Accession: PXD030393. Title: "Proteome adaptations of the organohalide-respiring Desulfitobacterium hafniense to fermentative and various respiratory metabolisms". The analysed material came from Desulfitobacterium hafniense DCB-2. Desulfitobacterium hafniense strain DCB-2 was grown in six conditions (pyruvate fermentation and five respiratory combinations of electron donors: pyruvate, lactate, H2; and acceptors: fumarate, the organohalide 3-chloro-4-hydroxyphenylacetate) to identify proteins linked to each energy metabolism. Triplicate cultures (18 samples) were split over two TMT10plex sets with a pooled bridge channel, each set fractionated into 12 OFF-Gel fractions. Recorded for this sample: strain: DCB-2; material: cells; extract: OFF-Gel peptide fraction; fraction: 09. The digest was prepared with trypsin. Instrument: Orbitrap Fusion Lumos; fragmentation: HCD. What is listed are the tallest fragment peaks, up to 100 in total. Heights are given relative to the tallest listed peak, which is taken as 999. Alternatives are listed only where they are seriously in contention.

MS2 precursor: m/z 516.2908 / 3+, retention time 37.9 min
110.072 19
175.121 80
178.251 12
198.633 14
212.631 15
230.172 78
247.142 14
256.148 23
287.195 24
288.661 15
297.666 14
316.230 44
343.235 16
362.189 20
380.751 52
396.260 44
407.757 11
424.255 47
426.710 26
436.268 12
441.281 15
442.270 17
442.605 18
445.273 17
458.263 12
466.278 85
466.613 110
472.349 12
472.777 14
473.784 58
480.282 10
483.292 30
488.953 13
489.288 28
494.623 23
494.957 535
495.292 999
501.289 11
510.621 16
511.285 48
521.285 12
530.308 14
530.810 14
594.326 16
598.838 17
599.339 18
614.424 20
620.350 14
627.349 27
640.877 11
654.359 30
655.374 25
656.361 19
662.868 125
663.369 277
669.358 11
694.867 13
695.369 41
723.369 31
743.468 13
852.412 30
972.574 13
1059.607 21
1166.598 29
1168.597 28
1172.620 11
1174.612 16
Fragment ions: 175.121 = y(1) +R, 316.230 = y(3)++ +VK[TMT6plex], 380.751 = y(4)++ +E, 445.273 = y(5)++ +E, 287.195 = b(1) +[TMT6plex]-G, 424.255 = b(2) +H, 212.631 = b(2)++, 511.285 = b(3) +S, 256.148 = b(3)++, 614.424 = y(3)-NH3, 743.468 = y(4)-NH3, 436.268 = y(5)-H2O++, 972.574 = y(6)-CH4SO, 1059.607 = y(7)-CH4SO, 247.142 = b(3)-H2O++, 594.326 = b(4)-CH4SO, 723.369 = b(5)-CH4SO, 852.412 = b(6)-CH4SO, 396.260 = a(2), 483.292 = a(3), 494.957 = prec-CH4SO+++, 110.072 = Imm-H, 230.172 = intact tag
Ranking: {"[TMT6plex]-GHSM[Oxidation]EEVK[TMT6plex]R": "high, 90%"}
PTMs: a TMT 6/10/11-plex tag on the N-terminus, oxidation on M4 and a TMT 6/10/11-plex tag on K8
Monoisotopic mass: 1545.8339 Da
Cleavages seen: 7 of 8
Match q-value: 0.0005